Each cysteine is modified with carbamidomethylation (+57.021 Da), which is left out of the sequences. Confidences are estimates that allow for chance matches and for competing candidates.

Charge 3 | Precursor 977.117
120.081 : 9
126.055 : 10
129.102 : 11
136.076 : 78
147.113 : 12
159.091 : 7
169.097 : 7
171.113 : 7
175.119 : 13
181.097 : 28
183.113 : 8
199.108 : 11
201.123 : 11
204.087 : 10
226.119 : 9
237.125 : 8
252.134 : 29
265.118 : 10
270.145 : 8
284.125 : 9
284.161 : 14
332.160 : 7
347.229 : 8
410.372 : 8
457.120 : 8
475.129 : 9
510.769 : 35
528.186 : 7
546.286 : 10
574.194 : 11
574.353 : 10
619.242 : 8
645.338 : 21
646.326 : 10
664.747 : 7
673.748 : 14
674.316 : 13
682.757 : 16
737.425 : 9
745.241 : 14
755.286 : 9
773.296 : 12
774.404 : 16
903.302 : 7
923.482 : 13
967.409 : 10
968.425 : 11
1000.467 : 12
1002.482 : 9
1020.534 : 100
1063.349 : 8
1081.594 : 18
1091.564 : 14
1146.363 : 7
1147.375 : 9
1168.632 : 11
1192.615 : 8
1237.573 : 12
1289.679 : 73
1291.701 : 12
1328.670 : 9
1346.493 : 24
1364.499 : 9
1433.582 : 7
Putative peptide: CKDN(-nh3)EDGTCTVTYLPTAPGEYNITVK (0.70)
Annotated peaks:
120.081 : 9 unknown
126.055 : 10 unknown
129.102 : 11 y1-H2O
136.076 : 78 Imm-Y
147.113 : 12 y1
159.091 : 7 unknown
169.097 : 7 int AP
171.113 : 7 int PT-CO
175.119 : 13 unknown
181.097 : 28 int PT-H2O
183.113 : 8 int TV-H2O
199.108 : 11 int PT
201.123 : 11 int TV
204.087 : 10 unknown
226.119 : 9 int APG
237.125 : 8 int TY-CO
252.134 : 29 int PTA-H2O
265.118 : 10 int TY
270.145 : 8 int PTA
284.125 : 9 int PGE
284.161 : 14 unknown
332.160 : 7 unknown
347.229 : 8 y3
410.372 : 8 unknown
457.120 : 8 int DN(-nh3)ED
475.129 : 9 unknown
510.769 : 35 y9++
528.186 : 7 unknown
546.286 : 10 y10++
574.194 : 11 b10-NH3++
574.353 : 10 y5
619.242 : 8 unknown
645.338 : 21 y12++
646.326 : 10 unknown
664.747 : 7 unknown
673.748 : 14 b12-H2O++
674.316 : 13 int PGEYNI
682.757 : 16 b12++
737.425 : 9 y6
745.241 : 14 b6
755.286 : 9 b13-H2O++
773.296 : 12 unknown
774.404 : 16 y14-H2O++
903.302 : 7 b8
923.482 : 13 y8
967.409 : 10 unknown
968.425 : 11 unknown
1000.467 : 12 unknown
1002.482 : 9 unknown
1020.534 : 100 y9
1063.349 : 8 b9
1081.594 : 18 unknown
1091.564 : 14 y10
1146.363 : 7 b10-H2O
1147.375 : 9 b10-NH3
1168.632 : 11 unknown
1192.615 : 8 y11
1237.573 : 12 unknown
1289.679 : 73 y12
1291.701 : 12 unknown
1328.670 : 9 unknown
1346.493 : 24 b12-H2O
1364.499 : 9 b12
1433.582 : 7 unknown

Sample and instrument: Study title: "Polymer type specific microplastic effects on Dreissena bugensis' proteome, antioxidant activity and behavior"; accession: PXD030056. The specimen is from Dreissena rostriformis bugensis. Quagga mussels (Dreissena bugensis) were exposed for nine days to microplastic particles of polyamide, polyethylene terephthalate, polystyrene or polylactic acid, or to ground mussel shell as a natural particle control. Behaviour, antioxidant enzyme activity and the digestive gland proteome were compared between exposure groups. For digestion, trypsin was used. Acquisition was done on Q Exactive HF-X.